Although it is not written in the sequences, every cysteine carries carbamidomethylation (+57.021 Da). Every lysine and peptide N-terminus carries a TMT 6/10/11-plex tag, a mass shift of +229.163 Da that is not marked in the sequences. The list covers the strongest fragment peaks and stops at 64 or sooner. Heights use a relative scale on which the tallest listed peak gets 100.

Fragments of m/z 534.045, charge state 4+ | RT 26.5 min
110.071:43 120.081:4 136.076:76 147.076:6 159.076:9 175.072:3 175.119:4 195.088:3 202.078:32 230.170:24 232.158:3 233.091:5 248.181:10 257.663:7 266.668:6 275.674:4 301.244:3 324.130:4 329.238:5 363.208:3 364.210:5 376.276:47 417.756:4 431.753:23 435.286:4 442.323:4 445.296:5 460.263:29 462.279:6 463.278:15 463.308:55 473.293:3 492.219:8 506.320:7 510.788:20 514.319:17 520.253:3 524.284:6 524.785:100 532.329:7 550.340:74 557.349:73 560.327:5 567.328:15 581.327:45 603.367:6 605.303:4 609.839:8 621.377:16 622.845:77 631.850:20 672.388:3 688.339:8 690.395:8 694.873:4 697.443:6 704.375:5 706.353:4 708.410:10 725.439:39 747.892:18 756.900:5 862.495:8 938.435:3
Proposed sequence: VIDPAHGEITYSASSK
Confidence: 99%
Formula: C89[13C]8H155N21[15N]2O30
Theoretical neutral mass: 2132.1519 Da
Share of listed intensity explained: 81%
Backbone bonds with an ion: 14 of 15
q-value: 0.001
Precursor neutral mass: 2132.151 Da
Stretches of unproven order: P4-A5
Identified fragments:
* 110.071 = Imm-H
* 136.076 = Imm-Y
* 147.076 = int SS-CO
* 159.076 = int SA
* 175.072 = int SS
* 195.088 = int HG
* 230.170 = intact tag
* 232.158 = y2^2+
* 266.668 = y3-H2O^2+
* 275.674 = y3^2+
* 301.244 = a1
* 324.130 = int HGE
* 329.238 = b1
* 376.276 = y1
* 431.753 = b6^2+
* 442.323 = b2
* 445.296 = y2-H2O
* 460.263 = b7^2+
* 463.308 = y2
* 492.219 = int PAHGE
* 524.785 = b8^2+
* 532.329 = y3-H2O
* 550.340 = y3
* 557.349 = b3
* 581.327 = b9^2+
* 603.367 = y4-H2O
* 605.303 = int PAHGEI
* 621.377 = y4
* 622.845 = b10-H2O^2+
* 631.850 = b10^2+
* 690.395 = y5-H2O
* 697.443 = a5
* 704.375 = b11-H2O^2+
* 708.410 = y5
* 725.439 = b5
* 747.892 = b12-H2O^2+
* 756.900 = b12^2+
* 862.495 = b6

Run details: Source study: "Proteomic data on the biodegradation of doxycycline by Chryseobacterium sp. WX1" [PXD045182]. The sample was prepared from Chryseobacterium sp. P567. Protein digestion was performed with trypsin. Instrument used: Orbitrap Exploris 480. Fragmentation used: HCD.